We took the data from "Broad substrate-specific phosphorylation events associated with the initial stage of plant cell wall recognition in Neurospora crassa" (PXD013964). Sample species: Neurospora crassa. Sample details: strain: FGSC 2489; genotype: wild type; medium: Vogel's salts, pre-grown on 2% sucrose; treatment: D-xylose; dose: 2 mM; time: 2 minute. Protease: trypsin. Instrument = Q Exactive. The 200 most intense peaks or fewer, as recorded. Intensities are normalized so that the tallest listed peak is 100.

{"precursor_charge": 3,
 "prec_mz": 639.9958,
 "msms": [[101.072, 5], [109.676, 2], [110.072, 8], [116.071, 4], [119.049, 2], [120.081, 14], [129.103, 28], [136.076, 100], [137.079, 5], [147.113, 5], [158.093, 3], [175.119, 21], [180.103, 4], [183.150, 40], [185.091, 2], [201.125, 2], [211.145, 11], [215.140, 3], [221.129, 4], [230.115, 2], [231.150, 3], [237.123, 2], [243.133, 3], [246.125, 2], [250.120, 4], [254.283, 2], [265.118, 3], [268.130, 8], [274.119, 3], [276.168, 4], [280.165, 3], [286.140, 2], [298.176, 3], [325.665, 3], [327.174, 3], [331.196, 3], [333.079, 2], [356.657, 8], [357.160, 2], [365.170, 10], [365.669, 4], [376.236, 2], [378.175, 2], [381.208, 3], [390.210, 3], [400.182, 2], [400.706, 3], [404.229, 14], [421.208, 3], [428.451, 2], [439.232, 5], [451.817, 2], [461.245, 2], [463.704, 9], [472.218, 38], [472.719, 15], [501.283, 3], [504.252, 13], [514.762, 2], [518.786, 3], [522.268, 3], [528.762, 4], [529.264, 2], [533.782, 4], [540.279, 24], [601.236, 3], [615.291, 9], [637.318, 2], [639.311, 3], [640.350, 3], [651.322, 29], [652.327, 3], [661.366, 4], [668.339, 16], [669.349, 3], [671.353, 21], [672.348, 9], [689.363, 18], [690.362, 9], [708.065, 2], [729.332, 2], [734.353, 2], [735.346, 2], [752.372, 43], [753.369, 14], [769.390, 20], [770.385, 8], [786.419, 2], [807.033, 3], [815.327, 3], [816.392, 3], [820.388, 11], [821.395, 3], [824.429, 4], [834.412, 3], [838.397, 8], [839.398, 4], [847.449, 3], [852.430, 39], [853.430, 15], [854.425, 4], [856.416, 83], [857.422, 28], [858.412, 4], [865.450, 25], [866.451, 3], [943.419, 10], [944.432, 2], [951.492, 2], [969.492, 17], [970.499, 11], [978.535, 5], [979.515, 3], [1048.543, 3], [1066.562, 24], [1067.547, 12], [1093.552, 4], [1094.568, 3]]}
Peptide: KAGFPSTYPISTQTYTR - firm
Modifications: none
Formula: C87H132N22O27
Calculated mass: 1916.9632 Da
Mass error: +1.2 ppm
Matched intensity: 60%
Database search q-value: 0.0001
From protein: Adenylosuccinate lyase (ad-4, Q7SBI4)
Organism: Neurospora crassa
Labelled peaks: 136.076 immonium Y | 856.416 y7 | 183.150 int. PI-CO | 852.430 b8 | 651.322 y5-NH3 | 857.422 y7 isotope | 1066.562 y9 | 540.279 y4 | 671.353 b7-H2O | 175.119 y1 | 769.390 y6 | 689.363 b7 | 969.492 y8 | 668.339 y5 | 853.430 b8 isotope | 120.081 b3-H2O 2+ | 404.229 b4 | 211.145 int. PI | 970.499 y8 isotope | 690.362 b7 isotope | 838.397 y7-H2O | 268.130 int. PST-H2O | 137.079 immonium Y isotope | 101.072 immonium Q | 439.232 y3 | 824.429 a8 | 839.398 y7-H2O isotope | 276.168 y2 | 661.366 a7 | 533.782 y9 2+ | 298.176 int. PIS | 834.412 b8-H2O | 522.268 y4-H2O | 501.283 b5 | 1048.543 y9-H2O | 652.327 y5-NH3 isotope | 265.118 int. TY | 158.093 y1-NH3 | 280.165 int. PIS-H2O | 325.665 y5-H2O 2+ | 376.236 a4 | 951.492 y8-H2O | 286.140 int. PST | 230.115 int. TQ | 185.091 int. PS | 237.123 int. TY-CO | 201.125 int. IS